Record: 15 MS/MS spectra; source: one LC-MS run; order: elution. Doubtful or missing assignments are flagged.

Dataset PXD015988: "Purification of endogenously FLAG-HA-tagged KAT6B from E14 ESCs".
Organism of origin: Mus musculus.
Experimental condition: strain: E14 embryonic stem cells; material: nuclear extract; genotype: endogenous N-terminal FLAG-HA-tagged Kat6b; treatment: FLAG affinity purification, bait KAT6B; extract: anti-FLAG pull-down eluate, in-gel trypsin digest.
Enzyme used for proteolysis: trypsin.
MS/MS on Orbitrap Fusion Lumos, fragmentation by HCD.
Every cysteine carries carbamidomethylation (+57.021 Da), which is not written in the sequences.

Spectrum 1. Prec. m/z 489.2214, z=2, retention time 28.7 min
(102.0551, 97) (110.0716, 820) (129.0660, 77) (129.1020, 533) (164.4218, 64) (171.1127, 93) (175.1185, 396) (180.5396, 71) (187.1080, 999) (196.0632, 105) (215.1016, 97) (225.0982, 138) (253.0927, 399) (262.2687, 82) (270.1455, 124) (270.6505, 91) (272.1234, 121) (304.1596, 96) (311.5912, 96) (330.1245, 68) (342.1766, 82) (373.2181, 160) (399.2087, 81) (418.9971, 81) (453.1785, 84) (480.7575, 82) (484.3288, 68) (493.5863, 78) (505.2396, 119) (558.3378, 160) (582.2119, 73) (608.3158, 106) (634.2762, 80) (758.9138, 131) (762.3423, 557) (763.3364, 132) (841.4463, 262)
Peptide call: DVGAEESNR via the M+1 peak
Reliability: 0.98
PTMs: none
Monoisotopic mass: 975.4258 Da
Share of listed intensity explained: 36%
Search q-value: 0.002
Residues the ladder does not order: D1-V2, E6-N8
Fragment assignments:
  102.0551 imm E
  175.1185 y1
  187.1080 a2
  215.1016 b2
  272.1234 b3
  505.2396 y4
  634.2762 y5
  762.3423 y7

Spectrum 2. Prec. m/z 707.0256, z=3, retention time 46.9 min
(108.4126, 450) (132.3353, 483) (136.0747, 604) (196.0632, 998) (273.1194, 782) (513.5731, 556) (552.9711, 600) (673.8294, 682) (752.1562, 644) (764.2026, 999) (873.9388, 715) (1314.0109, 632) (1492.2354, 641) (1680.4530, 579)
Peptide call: SGQVSLTVHSAQQVHSAPER via the M+1 peak
Reliability: 0.60
Also possible: another sequence or form (confidence 0.40)
Fragment assignments:
  273.1194 b3
  673.8294 y12(2+)
  873.9388 y16(2+)

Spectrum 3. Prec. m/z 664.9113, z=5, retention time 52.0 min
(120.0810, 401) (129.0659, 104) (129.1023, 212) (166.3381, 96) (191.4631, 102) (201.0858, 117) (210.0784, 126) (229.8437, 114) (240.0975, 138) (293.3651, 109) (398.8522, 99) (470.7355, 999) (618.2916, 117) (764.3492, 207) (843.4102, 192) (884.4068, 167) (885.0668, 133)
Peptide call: AETQGANHTPVTSSHHTCNTFVPPQCSPVR via the M+3 peak
Reliability: 0.55
Also possible: another sequence or form (confidence 0.45)
Fragment assignments:
  120.0810 imm F
  129.0659 int. GA
  201.0858 b2
  470.7355 y8(2+)
  618.2916 y5
  843.4102 y7

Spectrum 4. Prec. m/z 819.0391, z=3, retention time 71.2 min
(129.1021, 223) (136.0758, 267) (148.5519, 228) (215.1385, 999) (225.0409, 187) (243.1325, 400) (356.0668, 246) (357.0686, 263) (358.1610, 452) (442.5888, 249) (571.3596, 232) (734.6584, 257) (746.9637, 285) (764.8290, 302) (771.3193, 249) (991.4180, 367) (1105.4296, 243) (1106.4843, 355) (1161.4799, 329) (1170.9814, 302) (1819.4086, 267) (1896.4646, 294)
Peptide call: IEDIDNEDRENPQLCSDYVK via the M+3 peak
Reliability: 0.60
Also possible: another sequence or form (confidence 0.40)
Fragment assignments:
  129.1021 y1-H2O
  136.0758 imm Y
  215.1385 a2
  243.1325 b2
  358.1610 b3
  771.3193 y6
  991.4180 y16(2+)
  1161.4799 y19-NH3(2+)

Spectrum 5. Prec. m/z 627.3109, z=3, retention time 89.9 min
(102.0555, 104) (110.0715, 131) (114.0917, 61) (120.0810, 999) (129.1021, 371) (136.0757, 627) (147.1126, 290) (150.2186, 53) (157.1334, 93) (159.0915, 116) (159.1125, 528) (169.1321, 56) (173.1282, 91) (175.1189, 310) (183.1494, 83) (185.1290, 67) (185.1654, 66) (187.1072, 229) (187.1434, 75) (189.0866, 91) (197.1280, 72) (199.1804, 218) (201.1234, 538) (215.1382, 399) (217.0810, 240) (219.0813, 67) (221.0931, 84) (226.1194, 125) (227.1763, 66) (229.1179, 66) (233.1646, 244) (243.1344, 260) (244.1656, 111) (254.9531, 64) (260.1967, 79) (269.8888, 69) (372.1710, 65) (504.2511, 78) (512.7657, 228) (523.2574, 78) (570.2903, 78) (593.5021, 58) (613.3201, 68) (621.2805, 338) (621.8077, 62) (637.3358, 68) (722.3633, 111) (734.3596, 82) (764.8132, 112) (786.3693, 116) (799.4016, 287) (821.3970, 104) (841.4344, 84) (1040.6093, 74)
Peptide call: LEELTLEETSISTEER via the M+1 peak
Reliability: 0.90
PTMs: none
Monoisotopic mass: 1877.9106 Da
Share of listed intensity explained: 18%
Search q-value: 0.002
Residues the ladder does not order: L1-E2, L4-T9, S12-E15
Fragment assignments:
  102.0555 imm E
  175.1189 y1
  215.1382 a2
  243.1344 b2
  372.1710 b3
  621.2805 y5
  734.3596 y6
  821.3970 y7

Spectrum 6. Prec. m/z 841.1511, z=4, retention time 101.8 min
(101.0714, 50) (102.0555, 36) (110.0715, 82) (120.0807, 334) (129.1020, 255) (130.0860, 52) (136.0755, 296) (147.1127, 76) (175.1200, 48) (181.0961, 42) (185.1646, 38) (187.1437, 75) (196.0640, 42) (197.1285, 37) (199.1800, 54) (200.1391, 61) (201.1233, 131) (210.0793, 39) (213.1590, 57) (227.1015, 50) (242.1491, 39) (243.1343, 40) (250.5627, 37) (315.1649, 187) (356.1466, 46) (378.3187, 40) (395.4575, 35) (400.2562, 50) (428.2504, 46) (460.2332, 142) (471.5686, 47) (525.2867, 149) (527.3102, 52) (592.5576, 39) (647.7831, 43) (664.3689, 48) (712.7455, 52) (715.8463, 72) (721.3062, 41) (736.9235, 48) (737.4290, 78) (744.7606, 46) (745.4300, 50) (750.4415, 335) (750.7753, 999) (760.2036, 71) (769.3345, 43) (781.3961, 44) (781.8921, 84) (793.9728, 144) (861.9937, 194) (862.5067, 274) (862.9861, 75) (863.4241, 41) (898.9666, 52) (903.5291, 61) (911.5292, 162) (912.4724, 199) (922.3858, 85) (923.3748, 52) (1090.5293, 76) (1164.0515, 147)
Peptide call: RRPDHPEFNPTTLYVPEEFLNSCTPGMR via the M+1 peak
Reliability: 0.60
Also possible: RRPDHPEFN[Deamidated]PTTLYVPEEFLNSCTPGMR (confidence 0.20); another sequence or form (confidence 0.20)
Fragment assignments under the best match:
  102.0555 imm E
  110.0715 imm H
  120.0807 imm F
  136.0755 imm Y
  175.1200 y1
  315.1649 int. LNS
  356.1466 int. PEE
  460.2332 y4
  525.2867 b4
  647.7831 y11-NH3(2+)
  715.8463 b12-H2O(2+)
  721.3062 y6
  769.3345 y13(2+)
  781.3961 b13(2+)
  781.8921 b13(2+)+i
  912.4724 b15(2+)
  922.3858 y8

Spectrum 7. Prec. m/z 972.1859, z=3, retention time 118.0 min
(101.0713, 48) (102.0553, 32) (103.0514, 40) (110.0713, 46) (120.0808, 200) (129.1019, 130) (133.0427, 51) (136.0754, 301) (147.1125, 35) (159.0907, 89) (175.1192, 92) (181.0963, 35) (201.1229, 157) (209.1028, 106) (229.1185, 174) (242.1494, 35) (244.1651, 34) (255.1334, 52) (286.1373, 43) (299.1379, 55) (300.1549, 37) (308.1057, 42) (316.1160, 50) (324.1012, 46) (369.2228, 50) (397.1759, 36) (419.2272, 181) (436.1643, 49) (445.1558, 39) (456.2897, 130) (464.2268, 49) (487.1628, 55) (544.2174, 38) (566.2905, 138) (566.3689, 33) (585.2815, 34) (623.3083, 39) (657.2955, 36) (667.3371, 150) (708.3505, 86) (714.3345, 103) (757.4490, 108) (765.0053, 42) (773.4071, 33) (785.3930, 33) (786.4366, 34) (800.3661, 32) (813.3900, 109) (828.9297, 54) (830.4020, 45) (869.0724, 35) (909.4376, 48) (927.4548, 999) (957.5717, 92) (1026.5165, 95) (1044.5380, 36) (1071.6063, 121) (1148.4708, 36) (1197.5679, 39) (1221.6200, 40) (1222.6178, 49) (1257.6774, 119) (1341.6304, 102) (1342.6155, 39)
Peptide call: AHNGSLQHLTWLGLQWNSLSTLPAIR via the M+1 peak
Reliability: 0.90
PTMs: none
Monoisotopic mass: 2912.5409 Da
Share of listed intensity explained: 20%
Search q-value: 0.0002
Residues the ladder does not order: A1-H2, N3-Q7, H8-W11, L12-Q15, S18-L19, S20-L22, P23-I25
Fragment assignments:
  101.0713 imm Q
  110.0713 imm H
  159.0907 imm W
  175.1192 y1
  209.1028 b2
  456.2897 y4
  623.3083 b11(2+)
  708.3505 b7
  757.4490 y7
  828.9297 b15(2+)
  957.5717 y9
  1071.6063 y10
  1257.6774 y11

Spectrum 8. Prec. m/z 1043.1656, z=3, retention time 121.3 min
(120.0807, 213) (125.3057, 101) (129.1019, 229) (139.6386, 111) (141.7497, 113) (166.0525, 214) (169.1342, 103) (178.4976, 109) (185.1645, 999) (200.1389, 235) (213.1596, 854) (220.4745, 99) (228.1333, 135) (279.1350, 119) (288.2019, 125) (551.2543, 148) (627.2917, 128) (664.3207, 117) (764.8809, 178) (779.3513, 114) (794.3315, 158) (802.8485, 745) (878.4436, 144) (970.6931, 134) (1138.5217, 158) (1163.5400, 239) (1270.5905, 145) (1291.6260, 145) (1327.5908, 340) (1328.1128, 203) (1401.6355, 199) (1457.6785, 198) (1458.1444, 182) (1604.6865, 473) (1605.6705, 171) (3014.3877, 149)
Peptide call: IVLFDTLLEEYSVPNKDNQEESGMEAR via the M+1 peak
Reliability: 0.55
Also possible: another sequence or form (confidence 0.45)
Fragment assignments:
  120.0807 imm F
  185.1645 a2
  213.1596 b2
  794.3315 y14-NH3(2+)
  802.8485 y14(2+)
  1327.5908 y23(2+)
  1457.6785 y25(2+)
  1604.6865 y14

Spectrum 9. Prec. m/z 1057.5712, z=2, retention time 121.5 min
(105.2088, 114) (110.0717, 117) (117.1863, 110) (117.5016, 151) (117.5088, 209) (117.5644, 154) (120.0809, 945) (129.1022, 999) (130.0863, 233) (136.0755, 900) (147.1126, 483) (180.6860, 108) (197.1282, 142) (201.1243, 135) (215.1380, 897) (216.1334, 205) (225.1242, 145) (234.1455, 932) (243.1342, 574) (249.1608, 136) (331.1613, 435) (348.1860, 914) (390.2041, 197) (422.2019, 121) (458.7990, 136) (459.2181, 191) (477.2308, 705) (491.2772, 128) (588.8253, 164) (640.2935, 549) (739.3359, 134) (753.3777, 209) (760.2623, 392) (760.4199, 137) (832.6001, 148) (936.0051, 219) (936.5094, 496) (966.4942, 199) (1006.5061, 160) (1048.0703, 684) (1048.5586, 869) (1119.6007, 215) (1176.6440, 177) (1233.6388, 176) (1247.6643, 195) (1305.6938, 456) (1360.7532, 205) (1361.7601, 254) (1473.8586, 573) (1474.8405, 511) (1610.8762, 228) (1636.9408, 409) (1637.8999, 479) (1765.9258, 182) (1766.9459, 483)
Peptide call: EIFATFTRPLALLYENSK via the M+1 peak
Reliability: 0.99
PTMs: none
Monoisotopic mass: 2112.1255 Da
Share of listed intensity explained: 71%
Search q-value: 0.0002
Residues the ladder does not order: E1-I2, A4-R8, P9-L10
Fragment assignments:
  120.0809 imm F
  129.1022 y1-H2O
  130.0863 y1-NH3
  136.0755 imm Y
  147.1126 y1
  215.1380 a2
  216.1334 y2-H2O
  225.1242 b2-H2O
  234.1455 y2
  243.1342 b2
  331.1613 y3-NH3
  348.1860 y3
  390.2041 b3
  459.2181 y4-H2O
  477.2308 y4
  588.8253 b10(2+)
  640.2935 y5
  753.3777 y6
  936.0051 y16(2+)
  936.5094 y16(2+)+i
  966.4942 b8
  1048.0703 p-H2O(2+)
  1048.5586 p-NH3(2+)
  1176.6440 b10
  1247.6643 b11
  1360.7532 b12
  1361.7601 b12+i
  1473.8586 b13
  1765.9258 b15

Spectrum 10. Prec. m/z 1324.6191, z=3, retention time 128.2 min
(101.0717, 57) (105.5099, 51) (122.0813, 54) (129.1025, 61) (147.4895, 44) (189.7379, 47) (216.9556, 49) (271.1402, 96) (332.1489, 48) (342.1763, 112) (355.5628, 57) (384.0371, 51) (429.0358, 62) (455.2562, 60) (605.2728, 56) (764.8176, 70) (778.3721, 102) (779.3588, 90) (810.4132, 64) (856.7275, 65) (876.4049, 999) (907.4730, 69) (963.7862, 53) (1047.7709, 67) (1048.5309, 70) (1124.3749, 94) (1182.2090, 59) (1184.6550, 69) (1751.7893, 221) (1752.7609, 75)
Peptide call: GVNALVSDAMQ[Deamidated]DDLQDGVLYLPPCYADAAKPEDVYR via the M+2 peak
Reliability: 0.20
Also possible: GVNALVSDAMQDDLQ[Deamidated]DGVLYLPPCYADAAKPEDVYR via the M+2 peak (confidence 0.20); GVNALVSDAMQDDLQDGVLYLPPCYADAAKPEDVYR via the M+3 peak (confidence 0.20); another sequence or form (confidence 0.40)
Fragment assignments under the best match:
  101.0717 imm Q
  129.1025 a2
  271.1402 b3
  342.1763 b4
  455.2562 b5
  778.3721 y6
  779.3588 y13(2+)
  810.4132 b9-NH3
  876.4049 y15(2+)
  1048.5309 y9
  1751.7893 y15

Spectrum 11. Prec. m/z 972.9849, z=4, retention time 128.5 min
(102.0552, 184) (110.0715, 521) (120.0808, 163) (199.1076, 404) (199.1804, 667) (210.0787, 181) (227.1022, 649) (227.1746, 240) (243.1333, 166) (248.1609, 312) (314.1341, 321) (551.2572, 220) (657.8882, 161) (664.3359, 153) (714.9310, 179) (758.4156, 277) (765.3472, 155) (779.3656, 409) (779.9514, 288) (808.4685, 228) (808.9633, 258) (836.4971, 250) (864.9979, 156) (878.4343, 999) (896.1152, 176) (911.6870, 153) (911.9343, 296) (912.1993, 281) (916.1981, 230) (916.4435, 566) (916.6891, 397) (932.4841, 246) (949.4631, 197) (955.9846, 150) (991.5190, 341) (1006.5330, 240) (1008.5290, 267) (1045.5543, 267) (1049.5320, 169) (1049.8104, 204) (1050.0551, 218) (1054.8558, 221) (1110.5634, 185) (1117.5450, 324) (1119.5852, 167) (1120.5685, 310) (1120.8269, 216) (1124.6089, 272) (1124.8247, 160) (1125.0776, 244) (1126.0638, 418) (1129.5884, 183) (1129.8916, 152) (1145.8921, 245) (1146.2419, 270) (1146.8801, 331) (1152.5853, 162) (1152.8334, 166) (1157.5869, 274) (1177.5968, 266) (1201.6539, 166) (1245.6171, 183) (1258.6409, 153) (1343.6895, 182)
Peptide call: LLPESWGFLCPVHTPDGAPCGLLNHLTAVCEVVTK via the M+1 peak
Reliability: 0.60
Also possible: another sequence or form (confidence 0.40)
Fragment assignments:
  102.0552 imm E
  110.0715 imm H
  120.0808 imm F
  199.1804 a2
  227.1746 b2
  248.1609 y2
  314.1341 int. PES
  916.1981 y33(4+)
  916.4435 b16-H2O(2+)
  955.9846 y17(2+)
  991.5190 y18(2+)
  1006.5330 y9
  1054.8558 y29(3+)
  1117.5450 y21-NH3(2+)
  1126.0638 y21(2+)
  1145.8921 y31(3+)

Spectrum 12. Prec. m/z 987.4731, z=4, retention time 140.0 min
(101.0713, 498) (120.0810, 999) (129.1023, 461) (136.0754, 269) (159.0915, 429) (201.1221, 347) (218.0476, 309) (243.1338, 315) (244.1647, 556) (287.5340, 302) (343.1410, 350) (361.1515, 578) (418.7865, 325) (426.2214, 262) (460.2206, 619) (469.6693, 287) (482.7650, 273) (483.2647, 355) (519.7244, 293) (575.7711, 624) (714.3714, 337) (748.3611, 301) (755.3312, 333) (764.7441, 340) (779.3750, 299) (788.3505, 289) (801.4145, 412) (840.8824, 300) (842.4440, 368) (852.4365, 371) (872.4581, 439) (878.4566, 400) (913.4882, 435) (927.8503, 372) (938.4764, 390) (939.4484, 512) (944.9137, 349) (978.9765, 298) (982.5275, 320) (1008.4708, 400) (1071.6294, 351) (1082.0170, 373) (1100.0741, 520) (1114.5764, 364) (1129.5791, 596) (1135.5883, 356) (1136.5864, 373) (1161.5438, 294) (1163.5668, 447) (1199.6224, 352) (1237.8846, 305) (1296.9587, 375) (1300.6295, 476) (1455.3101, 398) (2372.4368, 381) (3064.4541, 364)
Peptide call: unassigned

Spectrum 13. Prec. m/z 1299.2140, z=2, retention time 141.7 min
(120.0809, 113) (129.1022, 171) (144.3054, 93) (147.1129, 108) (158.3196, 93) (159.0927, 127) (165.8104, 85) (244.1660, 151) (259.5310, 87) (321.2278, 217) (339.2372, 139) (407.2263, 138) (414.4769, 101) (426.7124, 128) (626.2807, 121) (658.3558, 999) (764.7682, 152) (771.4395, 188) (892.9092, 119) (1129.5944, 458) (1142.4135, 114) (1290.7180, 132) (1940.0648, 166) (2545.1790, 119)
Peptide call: KPLPTAFLVDTSEEALLLPDWLK via the M+1 peak
Reliability: 0.60
Also possible: another sequence or form (confidence 0.40)
Fragment assignments:
  120.0809 imm F
  129.1022 y1-H2O
  147.1129 y1
  159.0927 imm W
  321.2278 b3-H2O
  339.2372 b3
  658.3558 y5
  771.4395 y6
  1129.5944 y20(2+)

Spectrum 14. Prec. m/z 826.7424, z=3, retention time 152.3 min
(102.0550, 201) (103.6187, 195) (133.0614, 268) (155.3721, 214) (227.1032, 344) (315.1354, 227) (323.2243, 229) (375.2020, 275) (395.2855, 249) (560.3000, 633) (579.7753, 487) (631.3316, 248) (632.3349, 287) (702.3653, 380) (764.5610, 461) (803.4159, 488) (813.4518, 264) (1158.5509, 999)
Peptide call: FNIICDLLELSPEETAAGAWAR via the M+2 peak
Reliability: 0.90
PTMs: only the fixed ones
Monoisotopic mass: 2475.2104 Da
Share of listed intensity explained: 67%
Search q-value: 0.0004
Residues the ladder does not order: F1-I3, I4-S11, P12-E14, G18-R22
Fragment assignments:
  102.0550 imm E
  227.1032 int. PE
  375.2020 b3
  560.3000 y5
  579.7753 y11(2+)
  631.3316 y6
  632.3349 y6+i
  702.3653 y7
  803.4159 y8
  1158.5509 y11

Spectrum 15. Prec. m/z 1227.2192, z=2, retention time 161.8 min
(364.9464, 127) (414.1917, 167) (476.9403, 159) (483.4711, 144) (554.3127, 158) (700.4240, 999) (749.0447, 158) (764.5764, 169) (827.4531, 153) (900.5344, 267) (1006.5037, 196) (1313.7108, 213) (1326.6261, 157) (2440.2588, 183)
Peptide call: TLLDVVSALLLAENVSLPETLIK via the M+2 peak
Reliability: 0.60
Also possible: another sequence or form (confidence 0.40)
Fragment assignments:
  700.4240 y6
  900.5344 y8
  1313.7108 y12